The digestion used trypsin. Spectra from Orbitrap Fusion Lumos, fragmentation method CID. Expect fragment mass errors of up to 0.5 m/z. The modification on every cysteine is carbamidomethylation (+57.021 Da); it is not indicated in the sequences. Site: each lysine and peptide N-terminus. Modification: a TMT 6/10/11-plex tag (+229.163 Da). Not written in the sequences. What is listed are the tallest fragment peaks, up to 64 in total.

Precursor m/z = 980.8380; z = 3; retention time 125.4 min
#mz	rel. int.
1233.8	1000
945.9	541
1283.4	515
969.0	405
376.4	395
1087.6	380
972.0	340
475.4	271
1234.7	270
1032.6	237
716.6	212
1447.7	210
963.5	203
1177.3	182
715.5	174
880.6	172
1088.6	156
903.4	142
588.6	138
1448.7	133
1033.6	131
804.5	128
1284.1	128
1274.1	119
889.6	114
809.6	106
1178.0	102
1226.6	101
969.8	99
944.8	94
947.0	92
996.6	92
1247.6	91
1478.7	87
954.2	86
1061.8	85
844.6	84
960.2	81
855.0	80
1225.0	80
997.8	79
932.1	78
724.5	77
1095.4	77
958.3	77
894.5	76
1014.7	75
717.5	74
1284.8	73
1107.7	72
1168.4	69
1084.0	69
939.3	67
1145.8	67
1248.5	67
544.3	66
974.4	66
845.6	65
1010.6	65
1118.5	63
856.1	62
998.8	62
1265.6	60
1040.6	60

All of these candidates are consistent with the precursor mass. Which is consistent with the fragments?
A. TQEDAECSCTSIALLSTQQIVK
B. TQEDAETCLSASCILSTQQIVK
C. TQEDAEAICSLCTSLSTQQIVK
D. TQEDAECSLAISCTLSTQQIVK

Choose C, TQEDAEAICSLCTSLSTQQIVK. Totals of matched b and y ions: 12 for A, 12 for B, 15 for C and 13 for D.

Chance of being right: 0.99
Ion assignments:
376.4	y1+
475.4	y2+
588.6	y3+
715.5	b11-H2O++
716.6	y4+
717.5	y4+ isotope
724.5	b11++
844.6	y5+
855.0	b13++
889.6	b14-H2O++
903.4	b6+
945.9	y6+ or b15-H2O++
974.4	b7+
1010.6	y16-H2O++
1014.7	y7-H2O+
1032.6	y7+
1033.6	y7+ isotope
1084.0	y17++
1087.6	b8+
1088.6	b8+ isotope
1145.8	y8+
1177.3	y19++ or b19++
1233.8	b20++
1247.6	b9+
1248.5	b9+ isotope
1274.1	b21-H2O++
1283.4	b21++
1447.7	b11+
1448.7	b11+ isotope